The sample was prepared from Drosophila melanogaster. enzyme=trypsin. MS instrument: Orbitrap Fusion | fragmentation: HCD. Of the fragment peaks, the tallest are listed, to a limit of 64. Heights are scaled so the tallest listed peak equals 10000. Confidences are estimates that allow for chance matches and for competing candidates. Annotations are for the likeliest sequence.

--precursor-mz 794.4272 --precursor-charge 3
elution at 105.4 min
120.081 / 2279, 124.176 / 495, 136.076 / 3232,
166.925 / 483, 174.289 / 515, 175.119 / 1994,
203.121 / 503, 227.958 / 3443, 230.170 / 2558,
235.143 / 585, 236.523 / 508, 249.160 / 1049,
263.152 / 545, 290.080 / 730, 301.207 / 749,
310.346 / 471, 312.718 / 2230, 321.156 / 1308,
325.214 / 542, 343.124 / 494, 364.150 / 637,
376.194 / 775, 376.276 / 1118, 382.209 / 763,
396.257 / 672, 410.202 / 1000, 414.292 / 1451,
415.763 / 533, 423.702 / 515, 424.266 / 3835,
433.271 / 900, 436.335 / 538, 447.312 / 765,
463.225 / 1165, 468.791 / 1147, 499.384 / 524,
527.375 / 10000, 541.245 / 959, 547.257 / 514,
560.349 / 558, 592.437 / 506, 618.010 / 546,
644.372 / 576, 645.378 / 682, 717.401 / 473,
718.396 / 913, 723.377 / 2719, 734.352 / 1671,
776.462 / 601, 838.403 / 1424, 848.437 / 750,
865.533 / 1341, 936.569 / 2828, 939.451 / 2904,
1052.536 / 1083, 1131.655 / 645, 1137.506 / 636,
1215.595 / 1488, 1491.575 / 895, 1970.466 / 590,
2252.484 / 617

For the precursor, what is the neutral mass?
In daltons, 2380.260, from (m/z − 1.00728) × 3.

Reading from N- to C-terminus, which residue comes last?
Arginine [R].

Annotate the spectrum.
175.119,y1
376.194,y3
463.225,y4
723.377,y6
838.403,y7
939.451,y8
1052.536,y9
1215.595,y10
301.207,b1
414.292,b2
527.375,b3
865.533,b7
936.569,b8
499.384,a3
364.150,TDF internal
410.202,PPSGA internal
541.245,PPSGAM internal
120.081,imm F
136.076,imm Y
230.170,tag ion

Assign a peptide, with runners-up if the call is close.
(tmt)-AIIPPSGAMVYITDFISSNR, near certain, 99%

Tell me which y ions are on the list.
y1, y3, y4, y6, y7, y8, y9 and y10.

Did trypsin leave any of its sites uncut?
Zero.

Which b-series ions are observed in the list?
b1, b2, b3, b7 and b8.